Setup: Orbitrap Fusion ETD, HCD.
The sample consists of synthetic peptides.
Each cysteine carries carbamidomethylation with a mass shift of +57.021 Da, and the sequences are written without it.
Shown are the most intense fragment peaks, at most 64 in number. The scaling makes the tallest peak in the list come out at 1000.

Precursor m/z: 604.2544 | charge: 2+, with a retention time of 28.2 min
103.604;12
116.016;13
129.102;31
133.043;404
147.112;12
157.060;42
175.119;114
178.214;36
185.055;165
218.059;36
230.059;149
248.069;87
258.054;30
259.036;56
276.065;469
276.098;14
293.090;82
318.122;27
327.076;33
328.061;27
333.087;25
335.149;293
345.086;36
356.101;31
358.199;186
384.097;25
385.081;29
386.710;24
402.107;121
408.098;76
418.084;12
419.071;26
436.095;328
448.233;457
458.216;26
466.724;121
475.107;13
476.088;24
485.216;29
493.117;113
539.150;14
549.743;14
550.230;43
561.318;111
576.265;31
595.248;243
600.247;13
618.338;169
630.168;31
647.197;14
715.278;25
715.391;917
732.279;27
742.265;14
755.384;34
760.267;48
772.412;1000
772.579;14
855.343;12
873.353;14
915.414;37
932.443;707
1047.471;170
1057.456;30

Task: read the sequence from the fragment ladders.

Precursor neutral mass is 1206.494 Da (m/z 604.2544, charge state 2+).

In the y series, reading runs from the C-terminus and begins at water plus a proton (19.018):
y1 175.119: +156.101 = R
y2 335.149: +160.030 = C(+57.02)
y3 448.233: +113.084 = L/I
y4 561.318: +113.085 = L/I
y5 618.338: +57.020 = G
y6 715.391: +97.053 = P
y7 772.412: +57.021 = G
y8 932.443: +160.031 = C(+57.02)
y9 1047.471: +115.028 = D
Step from the final y ion to the whole peptide (MH+): 160.03 = C(+57.02)

b ladder, starting at 1.007 for a proton, read from the N-terminus:
b2 276.065: +275.058 = a gap consistent with C(+57.02) + D
b3 436.095: +160.030 = C(+57.02)
b4 493.117: +57.022 = G
b? 760.267: +267.150 = a gap that this step does not resolve
b? 873.353: +113.086 = L/I
From the final b ion to the whole peptide (MH+ minus water): 316.14 = a gap consistent with C(+57.02) + R

The matched peptide reads CDCGPGLLCR and has a calculated mass of 1206.494 Da. The steps do not tell L from I, so the letters chosen there are not shown by the ladders.

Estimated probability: 99%
Explained peaks: {"175.119": "y1+", "335.149": "y2+", "448.233": "y3+", "561.318": "y4+", "618.338": "y5+", "715.391": "y6+", "358.199": "y6++", "772.412": "y7+", "386.710": "y7++", "932.443": "y8+", "466.724": "y8++", "1047.471": "y9+", "276.065": "b2+", "436.095": "b3+", "493.117": "b4+", "760.267": "b7+", "873.353": "b8+", "318.122": "y2-NH3+", "755.384": "y7-NH3+", "915.414": "y8-NH3+", "458.216": "y8-NH3++", "258.054": "b2-H2O+", "418.084": "b3-H2O+", "475.107": "b4-H2O+", "742.265": "b7-H2O+", "855.343": "b8-H2O+", "133.043": "a1+", "248.069": "a2+", "408.098": "a3+", "732.279": "a7+", "595.248": "precursor-H2O++", "218.059": "internal CG", "333.087": "internal DCG"}